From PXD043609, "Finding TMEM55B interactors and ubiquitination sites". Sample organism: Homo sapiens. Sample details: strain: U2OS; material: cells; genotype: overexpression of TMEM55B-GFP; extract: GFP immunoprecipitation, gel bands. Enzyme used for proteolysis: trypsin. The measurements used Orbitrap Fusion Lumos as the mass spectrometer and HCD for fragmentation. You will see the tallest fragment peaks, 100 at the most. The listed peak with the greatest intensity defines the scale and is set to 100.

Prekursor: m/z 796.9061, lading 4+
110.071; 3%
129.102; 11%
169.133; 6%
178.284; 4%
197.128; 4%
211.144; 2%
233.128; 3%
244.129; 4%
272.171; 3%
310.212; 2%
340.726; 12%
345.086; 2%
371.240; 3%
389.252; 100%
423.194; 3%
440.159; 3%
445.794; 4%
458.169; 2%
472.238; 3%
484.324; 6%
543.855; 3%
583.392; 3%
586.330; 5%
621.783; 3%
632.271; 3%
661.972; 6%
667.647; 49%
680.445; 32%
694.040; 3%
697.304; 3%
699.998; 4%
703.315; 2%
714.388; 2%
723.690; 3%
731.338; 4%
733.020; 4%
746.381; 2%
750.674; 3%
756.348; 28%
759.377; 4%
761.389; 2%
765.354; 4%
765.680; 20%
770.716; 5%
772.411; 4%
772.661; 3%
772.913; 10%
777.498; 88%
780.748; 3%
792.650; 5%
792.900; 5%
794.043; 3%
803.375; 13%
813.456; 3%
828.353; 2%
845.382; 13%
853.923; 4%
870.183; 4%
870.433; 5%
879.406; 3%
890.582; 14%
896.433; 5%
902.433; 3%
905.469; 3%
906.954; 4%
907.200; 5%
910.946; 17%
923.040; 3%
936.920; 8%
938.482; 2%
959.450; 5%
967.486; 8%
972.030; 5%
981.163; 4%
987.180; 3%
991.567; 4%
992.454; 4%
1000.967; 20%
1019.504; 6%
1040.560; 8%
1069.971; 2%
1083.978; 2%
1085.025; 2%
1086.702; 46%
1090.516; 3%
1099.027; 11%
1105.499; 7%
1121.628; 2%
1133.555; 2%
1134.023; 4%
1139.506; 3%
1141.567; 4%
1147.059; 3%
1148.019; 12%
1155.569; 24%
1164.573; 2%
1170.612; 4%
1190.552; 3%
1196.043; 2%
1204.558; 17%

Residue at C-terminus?
Arginine (R)

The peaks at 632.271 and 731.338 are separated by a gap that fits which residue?
The two peaks differ by 99.067; this matches valine (V), residue mass 99.068.

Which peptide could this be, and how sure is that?
1. KDEVC[Carbamidomethyl]VNPYHYQRVET[Phospho]PVLPPVLVPR (0.98)

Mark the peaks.
immonium H = 110.071 | PV-CO internal = 169.133 | PV internal = 197.128 | LP internal = 211.144 | b2 = 244.129 | y2 = 272.171 | PVL internal = 310.212 | y6^2 = 340.726 | y3 = 371.240 | y7^2 = 389.252 | b7^2 = 423.194 | y8^2 = 445.794 | b4 = 472.238 | y4 = 484.324 | y10^2 = 543.855 | y5 = 583.392 | b10^2 = 621.783 | b5 = 632.271 | y6 = 680.445 | y17^3 = 694.040 | b11^2 = 703.315 | b6 = 731.338 | b18^3 = 765.680 | precursor-H3PO4^4 = 772.411 | precursor-H3PO4^4 M+1 = 772.661 | precursor-H3PO4^4 M+2 = 772.913 | y7 = 777.498 | y19^3 = 780.748 | precursor-NH3^4 = 792.650 | precursor-NH3^4 M+1 = 792.900 | b19^3 = 803.375 | b7-NH3 = 828.353 | b7 = 845.382 | y8 = 890.582 | y16-H3PO4^2 = 923.040 | b15^2 = 959.450 | y16^2 = 972.030 | y24^3 = 981.163 | y17-H3PO4^2 = 991.567 | b16-H3PO4^2 = 1000.967 | y25^3 = 1019.504 | y17^2 = 1040.560 | y10 = 1086.702 | b18-H3PO4^2 = 1099.027 | b9 = 1105.499 | y19-H3PO4^2 = 1121.628 | b18-NH3^2 = 1139.506 | b18^2 = 1148.019 | b19-H3PO4^2 = 1155.569 | y19^2 = 1170.612 | b19-NH3^2 = 1196.043 | b19^2 = 1204.558